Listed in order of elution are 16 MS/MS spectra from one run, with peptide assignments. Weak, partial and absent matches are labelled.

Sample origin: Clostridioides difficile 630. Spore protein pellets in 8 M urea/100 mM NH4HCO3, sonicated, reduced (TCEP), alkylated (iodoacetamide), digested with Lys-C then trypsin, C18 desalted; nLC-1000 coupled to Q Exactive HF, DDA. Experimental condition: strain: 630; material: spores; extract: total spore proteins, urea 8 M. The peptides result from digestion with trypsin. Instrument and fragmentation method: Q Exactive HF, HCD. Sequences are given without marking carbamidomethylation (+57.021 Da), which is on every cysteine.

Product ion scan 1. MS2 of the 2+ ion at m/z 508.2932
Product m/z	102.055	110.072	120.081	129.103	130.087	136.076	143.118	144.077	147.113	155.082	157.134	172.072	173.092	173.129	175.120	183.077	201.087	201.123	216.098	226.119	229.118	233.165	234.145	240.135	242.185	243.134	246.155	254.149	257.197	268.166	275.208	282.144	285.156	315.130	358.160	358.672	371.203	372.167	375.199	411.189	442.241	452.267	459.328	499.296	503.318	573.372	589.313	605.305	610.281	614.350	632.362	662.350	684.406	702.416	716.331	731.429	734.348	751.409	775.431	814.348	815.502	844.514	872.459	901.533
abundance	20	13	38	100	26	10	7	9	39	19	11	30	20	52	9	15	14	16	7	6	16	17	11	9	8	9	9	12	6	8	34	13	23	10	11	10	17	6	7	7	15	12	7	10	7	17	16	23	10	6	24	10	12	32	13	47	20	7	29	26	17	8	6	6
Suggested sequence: NGLVEEVKK
Estimated confidence: 99%
Elemental formula: C44H78N12O15; Precursor error: +0.9 ppm
Peak annotations:
102.055  Imm-E
129.103  y1-18
130.087  y1-17
144.077  a2
147.113  y1
172.072  b2
257.197  y2-18
275.208  y2
285.156  b3
358.160  int VEE
503.318  y4
614.350  y5-18
632.362  y5
731.429  y6
844.514  y7
901.533  y8

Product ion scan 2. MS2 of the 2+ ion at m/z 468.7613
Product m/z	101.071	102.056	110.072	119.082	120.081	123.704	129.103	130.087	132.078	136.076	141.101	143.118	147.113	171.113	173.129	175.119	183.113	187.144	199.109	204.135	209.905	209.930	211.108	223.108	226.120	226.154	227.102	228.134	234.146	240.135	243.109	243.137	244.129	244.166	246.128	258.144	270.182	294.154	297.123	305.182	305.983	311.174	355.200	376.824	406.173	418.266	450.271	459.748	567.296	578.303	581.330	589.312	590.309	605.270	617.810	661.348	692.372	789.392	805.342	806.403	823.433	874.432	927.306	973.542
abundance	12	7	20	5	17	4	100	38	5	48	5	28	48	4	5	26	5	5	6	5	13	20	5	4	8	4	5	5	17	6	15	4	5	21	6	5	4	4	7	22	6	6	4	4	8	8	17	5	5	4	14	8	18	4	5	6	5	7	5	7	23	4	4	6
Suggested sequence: INQYIASK
Estimated confidence: 99%
Elemental formula: C42H69N11O13; Precursor error: +0.4 ppm
Peak annotations:
101.071  Imm-Q
129.103  y1-18
130.087  y1-17
136.076  Imm-Y
147.113  y1
211.108  b2-17
228.134  b2
234.146  y2
305.182  y3
355.200  y6^2
406.173  int NQY
418.266  y4
581.330  y5
806.403  y7-17
823.433  y7

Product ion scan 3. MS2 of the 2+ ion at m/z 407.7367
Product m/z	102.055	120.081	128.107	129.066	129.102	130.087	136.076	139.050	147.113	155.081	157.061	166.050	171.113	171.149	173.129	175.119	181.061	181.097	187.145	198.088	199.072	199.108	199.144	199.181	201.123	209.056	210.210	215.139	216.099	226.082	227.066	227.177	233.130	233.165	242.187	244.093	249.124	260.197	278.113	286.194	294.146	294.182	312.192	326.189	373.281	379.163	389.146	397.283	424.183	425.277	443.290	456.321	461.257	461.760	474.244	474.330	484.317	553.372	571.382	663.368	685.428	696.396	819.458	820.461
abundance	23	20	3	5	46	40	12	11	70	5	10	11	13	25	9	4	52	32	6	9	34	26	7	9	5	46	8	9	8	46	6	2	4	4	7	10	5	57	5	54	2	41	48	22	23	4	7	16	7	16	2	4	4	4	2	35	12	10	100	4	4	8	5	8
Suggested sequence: ENPTIIK
Estimated confidence: 98%
Elemental formula: C36H63N9O12; Precursor error: -0.9 ppm
Peak annotations:
102.055  a1
129.102  y1-18
130.087  y1-17
147.113  y1
171.113  int PT-28
181.097  int PT-18
187.145  int TI-28
199.108  int PT
199.181  int II-28
215.139  int TI
216.099  a2
226.082  b2-18
227.066  b2-17
227.177  int II
242.187  y2-18
244.093  b2
260.197  y2
286.194  y5^2
294.182  int PTI-18
312.192  int PTI
373.281  y3
424.183  b4-18
425.277  int PTII
456.321  y4-18
474.330  y4
553.372  y5-18
571.382  y5
685.428  y6

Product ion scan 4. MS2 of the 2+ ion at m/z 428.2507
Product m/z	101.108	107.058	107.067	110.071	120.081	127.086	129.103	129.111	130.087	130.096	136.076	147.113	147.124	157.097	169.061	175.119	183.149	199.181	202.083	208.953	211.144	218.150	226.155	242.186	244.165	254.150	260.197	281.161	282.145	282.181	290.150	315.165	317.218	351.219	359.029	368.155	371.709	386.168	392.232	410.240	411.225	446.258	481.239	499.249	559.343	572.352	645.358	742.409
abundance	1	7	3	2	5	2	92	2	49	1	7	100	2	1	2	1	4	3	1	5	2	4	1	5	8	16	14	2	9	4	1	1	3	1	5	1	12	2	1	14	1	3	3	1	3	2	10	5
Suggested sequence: LPSNSLPK
Estimated confidence: 70%
Other candidates: anything else [30%]
Peak annotations:
101.108  Imm-K
129.103  y1-18
130.087  y1-17
147.113  y1
183.149  a2
202.083  int SN
211.144  b2
226.155  y2-18
244.165  y2
315.165  int NSL
371.709  y7^2
386.168  int PSNS
481.239  b5-18
499.249  b5
645.358  y6
742.409  y7

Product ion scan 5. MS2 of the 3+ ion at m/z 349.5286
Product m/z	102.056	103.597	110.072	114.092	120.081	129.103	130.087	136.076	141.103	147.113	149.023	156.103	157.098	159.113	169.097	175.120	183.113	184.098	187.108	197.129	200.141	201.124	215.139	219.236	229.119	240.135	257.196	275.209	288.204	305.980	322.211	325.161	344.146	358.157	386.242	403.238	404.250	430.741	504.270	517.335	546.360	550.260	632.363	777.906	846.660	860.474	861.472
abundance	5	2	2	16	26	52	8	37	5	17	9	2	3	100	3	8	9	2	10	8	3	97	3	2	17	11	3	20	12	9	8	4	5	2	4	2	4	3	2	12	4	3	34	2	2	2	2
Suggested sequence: SVDLDLEKK
Estimated confidence: 98%
Elemental formula: C45H79N11O17; Precursor error: -1.5 ppm
Peak annotations:
102.056  Imm-E
129.103  y1-18
130.087  y1-17
147.113  y1
159.113  a2
169.097  b2-18
187.108  b2
257.196  y2-18
275.209  y2
344.146  int DLD
386.242  y3-18
404.250  y3
430.741  y7^2
517.335  y4
632.363  y5
860.474  y7
861.472  y7 M+1

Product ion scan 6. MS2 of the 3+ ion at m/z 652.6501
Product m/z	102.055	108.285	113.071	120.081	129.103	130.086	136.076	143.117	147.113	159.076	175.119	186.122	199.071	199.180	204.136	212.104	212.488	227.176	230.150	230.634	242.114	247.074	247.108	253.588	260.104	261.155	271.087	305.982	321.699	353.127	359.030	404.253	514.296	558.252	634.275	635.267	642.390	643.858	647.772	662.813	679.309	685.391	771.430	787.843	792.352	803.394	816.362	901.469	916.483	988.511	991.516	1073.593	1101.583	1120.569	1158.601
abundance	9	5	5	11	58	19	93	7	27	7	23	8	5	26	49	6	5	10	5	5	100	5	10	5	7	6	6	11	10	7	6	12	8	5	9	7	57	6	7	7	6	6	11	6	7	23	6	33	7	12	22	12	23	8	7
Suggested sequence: no peptide assigned

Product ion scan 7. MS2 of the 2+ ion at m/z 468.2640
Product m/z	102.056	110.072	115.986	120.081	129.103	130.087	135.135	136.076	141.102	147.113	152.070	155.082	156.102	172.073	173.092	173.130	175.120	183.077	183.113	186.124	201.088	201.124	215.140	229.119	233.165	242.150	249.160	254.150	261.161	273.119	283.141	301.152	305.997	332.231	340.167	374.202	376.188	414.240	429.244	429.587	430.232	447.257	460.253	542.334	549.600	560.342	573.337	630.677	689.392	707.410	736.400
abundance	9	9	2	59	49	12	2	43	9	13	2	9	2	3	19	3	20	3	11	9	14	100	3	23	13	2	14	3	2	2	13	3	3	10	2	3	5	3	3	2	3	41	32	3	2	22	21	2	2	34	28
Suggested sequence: unassigned

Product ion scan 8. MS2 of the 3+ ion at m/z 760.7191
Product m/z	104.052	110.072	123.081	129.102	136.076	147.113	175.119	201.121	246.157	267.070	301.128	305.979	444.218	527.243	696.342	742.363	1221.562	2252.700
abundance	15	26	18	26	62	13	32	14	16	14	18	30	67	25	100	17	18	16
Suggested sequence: unknown

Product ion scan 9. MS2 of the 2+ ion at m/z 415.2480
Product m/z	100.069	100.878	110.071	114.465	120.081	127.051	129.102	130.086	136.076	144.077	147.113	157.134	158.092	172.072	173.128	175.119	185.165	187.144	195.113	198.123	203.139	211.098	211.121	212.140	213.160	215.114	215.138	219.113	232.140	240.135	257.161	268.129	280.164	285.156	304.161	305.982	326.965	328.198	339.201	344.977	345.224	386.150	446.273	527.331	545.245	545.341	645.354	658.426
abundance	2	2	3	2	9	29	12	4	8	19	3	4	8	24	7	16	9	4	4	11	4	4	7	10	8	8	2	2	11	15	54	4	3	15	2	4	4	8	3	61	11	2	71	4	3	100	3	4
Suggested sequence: unidentified

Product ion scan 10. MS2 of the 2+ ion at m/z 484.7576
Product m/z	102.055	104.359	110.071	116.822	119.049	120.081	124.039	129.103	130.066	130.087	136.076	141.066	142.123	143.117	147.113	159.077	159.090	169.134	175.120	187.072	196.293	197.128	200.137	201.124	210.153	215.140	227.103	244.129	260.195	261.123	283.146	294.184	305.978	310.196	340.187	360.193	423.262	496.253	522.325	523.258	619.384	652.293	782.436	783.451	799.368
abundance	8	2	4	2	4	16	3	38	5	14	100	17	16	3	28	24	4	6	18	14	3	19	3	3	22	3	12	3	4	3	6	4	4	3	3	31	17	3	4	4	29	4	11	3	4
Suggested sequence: GEYPVYIK
Estimated confidence: 95%
Elemental formula: C47H69N9O13; Precursor error: -0.9 ppm
Peak annotations:
102.055  Imm-E
129.103  y1-18
130.087  y1-17
136.076  Imm-Y
147.113  y1
159.077  a2
169.134  int PV-28
187.072  b2
197.128  int PV
260.195  y2
261.123  int YP
310.196  y5^2
360.193  int YPV
423.262  y3
522.325  y4
523.258  int YPVY
619.384  y5
782.436  y6

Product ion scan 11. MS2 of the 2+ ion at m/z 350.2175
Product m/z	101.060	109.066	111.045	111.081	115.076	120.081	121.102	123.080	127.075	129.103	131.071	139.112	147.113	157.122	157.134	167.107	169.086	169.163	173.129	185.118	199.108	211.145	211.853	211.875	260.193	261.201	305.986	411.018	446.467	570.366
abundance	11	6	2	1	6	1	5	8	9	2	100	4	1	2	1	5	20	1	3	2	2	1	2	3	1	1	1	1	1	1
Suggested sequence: no confident match

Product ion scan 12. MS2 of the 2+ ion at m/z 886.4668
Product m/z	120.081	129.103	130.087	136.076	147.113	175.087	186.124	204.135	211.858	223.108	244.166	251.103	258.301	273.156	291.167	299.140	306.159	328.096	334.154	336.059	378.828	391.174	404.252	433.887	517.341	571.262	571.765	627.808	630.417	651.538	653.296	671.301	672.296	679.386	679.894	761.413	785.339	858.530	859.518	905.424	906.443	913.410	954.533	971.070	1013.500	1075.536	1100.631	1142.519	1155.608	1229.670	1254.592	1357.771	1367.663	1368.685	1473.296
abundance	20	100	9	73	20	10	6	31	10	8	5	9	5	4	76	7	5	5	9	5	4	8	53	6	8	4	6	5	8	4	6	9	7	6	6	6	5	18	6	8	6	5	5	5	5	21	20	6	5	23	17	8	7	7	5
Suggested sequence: unassigned

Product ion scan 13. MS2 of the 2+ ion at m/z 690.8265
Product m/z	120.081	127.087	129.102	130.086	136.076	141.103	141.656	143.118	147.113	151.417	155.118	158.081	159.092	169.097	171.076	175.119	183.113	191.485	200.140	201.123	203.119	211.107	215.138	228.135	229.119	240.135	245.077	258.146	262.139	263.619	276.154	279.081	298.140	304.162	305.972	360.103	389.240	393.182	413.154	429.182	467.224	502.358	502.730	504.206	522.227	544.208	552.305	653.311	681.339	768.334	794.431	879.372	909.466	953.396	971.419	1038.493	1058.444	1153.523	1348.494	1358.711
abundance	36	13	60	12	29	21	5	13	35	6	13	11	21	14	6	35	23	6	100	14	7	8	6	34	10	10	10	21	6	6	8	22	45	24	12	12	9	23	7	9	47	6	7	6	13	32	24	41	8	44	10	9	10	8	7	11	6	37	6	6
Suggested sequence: NLDEDLEYIEK
Estimated confidence: 90%
Elemental formula: C60H93N13O24; Precursor error: -5.2 ppm
Peak annotations:
129.102  y1-18
130.086  y1-17
136.076  Imm-Y
147.113  y1
200.140  a2
211.107  b2-17
228.135  b2
258.146  y2-18
276.154  y2
360.103  int DED
389.240  y3
552.305  y4
681.339  y5
794.431  y6
909.466  y7
1038.493  y8
1153.523  y9

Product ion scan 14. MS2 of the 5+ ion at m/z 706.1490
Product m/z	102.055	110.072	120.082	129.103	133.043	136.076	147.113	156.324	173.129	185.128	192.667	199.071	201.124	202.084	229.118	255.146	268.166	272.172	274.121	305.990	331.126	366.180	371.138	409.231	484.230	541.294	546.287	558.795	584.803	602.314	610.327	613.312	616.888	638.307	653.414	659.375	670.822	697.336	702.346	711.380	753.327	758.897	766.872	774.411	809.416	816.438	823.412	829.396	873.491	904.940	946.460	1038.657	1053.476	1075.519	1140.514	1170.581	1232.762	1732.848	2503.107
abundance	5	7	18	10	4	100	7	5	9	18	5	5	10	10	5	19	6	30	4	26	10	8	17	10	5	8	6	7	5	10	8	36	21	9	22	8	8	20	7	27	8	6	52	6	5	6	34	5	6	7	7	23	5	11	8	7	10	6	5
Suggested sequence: ISGHKDIHDLSVDDLYTVNSEISNYTNIQHV
Estimated confidence: 90%
Elemental formula: C153H236N42O54; Precursor error: +2.1 ppm
Peak annotations:
102.055  Imm-E
110.072  Imm-H
136.076  Imm-Y
173.129  a2
201.124  b2
202.084  int NS
229.118  int DI
255.146  y2
331.126  int NSE
366.180  y3-17
558.795  b10^2
602.314  b11^2
610.327  y5
711.380  y6
766.872  b14^2
823.412  b15^2
904.940  b16^2
946.460  b17-18^2
1075.519  y9

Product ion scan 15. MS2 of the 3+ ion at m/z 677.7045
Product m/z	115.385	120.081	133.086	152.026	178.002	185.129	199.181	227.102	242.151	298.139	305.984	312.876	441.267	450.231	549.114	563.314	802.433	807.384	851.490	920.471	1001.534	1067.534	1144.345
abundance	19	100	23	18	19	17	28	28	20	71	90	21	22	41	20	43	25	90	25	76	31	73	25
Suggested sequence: LLDVIPEAIFLEDLSTSR
Estimated confidence: 90%
Elemental formula: C92H151N21O30; Precursor error: -0.9 ppm
Peak annotations:
120.081  Imm-F
185.129  int AI
199.181  a2
227.102  int PE
298.139  int PEA
441.267  b4
450.231  y4
563.314  y5
807.384  y7
851.490  b8
920.471  y8
1067.534  y9

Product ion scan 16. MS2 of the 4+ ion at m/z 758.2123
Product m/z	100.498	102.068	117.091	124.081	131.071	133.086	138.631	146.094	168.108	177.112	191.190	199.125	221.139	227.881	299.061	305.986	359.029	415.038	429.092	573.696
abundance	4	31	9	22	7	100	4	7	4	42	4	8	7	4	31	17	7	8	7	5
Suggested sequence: no confident match